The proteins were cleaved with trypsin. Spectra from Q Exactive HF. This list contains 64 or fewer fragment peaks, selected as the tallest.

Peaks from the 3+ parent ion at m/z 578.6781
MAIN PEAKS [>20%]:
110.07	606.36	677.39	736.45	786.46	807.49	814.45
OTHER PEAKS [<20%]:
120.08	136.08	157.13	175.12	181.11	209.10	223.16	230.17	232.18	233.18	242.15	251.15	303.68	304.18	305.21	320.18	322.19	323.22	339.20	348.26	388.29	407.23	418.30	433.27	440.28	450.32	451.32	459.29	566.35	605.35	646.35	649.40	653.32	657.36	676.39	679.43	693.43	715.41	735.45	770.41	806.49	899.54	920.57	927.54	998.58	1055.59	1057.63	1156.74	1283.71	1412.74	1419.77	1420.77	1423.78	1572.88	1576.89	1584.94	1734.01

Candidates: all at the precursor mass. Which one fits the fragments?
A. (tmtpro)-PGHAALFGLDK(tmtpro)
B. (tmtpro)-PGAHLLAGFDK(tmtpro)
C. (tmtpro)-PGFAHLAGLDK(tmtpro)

C - (tmtpro)-PGFAHLAGLDK(tmtpro). Totals of matched b and y ions: 8 for A, 4 for B and 15 for C.

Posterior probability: 99%
What each peak is: imm H 110.07 | imm F 120.08 | internal AH-CO 181.11 | internal AH 209.10 | internal HL-CO 223.16 | internal LAG 242.15 | internal HL 251.15 | cleaved tag 305.21 | internal AHL 322.19 | y1 451.32 | b2 459.29 | y2 566.35 | b3 606.36 | a4 649.40 | b4 677.39 | y3 679.43 | y4 736.45 | a5 786.46 | y5 807.49 | b5 814.45 | a6 899.54 | y6 920.57 | b6 927.54 | b7 998.58 | b8 1055.59 | y7 1057.63 | b10 1283.71 | parent 1734.01